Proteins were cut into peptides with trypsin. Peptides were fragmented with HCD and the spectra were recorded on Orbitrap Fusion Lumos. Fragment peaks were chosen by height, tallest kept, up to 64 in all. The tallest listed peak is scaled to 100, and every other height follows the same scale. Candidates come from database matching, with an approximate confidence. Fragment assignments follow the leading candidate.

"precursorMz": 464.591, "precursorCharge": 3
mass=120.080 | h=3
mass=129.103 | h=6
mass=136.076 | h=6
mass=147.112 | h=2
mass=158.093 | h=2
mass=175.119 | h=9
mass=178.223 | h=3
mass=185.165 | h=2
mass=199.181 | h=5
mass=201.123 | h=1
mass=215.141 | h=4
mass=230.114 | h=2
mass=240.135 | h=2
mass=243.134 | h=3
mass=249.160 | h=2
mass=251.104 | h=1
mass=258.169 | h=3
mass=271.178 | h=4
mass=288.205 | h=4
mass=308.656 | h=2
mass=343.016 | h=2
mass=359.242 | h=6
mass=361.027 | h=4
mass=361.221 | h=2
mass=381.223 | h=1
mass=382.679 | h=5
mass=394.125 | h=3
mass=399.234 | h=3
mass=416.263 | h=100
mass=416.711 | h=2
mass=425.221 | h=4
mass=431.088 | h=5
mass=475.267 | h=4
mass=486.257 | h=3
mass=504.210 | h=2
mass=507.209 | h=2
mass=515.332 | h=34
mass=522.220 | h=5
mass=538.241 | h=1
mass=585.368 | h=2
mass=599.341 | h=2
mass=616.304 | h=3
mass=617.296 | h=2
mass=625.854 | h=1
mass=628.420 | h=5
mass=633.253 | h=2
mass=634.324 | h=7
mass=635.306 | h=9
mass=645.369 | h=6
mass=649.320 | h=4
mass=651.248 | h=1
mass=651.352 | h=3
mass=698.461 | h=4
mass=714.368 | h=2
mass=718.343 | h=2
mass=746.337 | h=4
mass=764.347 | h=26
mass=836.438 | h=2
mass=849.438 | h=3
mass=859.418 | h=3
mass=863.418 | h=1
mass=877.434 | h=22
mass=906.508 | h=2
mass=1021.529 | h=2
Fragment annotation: 175.119 = y1, 288.205 = y2, 359.242 = y3, 416.263 = y4, 515.332 = y5, 258.169 = y5(2+), 628.420 = y6, 906.508 = y8, 1021.529 = y9, 243.134 = b2, 486.257 = b4, 649.320 = b5, 764.347 = b6, 382.679 = b6(2+), 877.434 = b7, 158.093 = y1-NH3, 271.178 = y2-NH3, 399.234 = y4-NH3, 746.337 = b6-H2O, 859.418 = b7-H2O, 215.141 = a2, 849.438 = a7, 394.125 = internal DYD, 507.209 = internal DYDL, 522.220 = internal KDYD, 136.076 = immonium Y
Sequence: LEKDYDLVGALR (secure, 99%)
Formula: C62H102N16O20
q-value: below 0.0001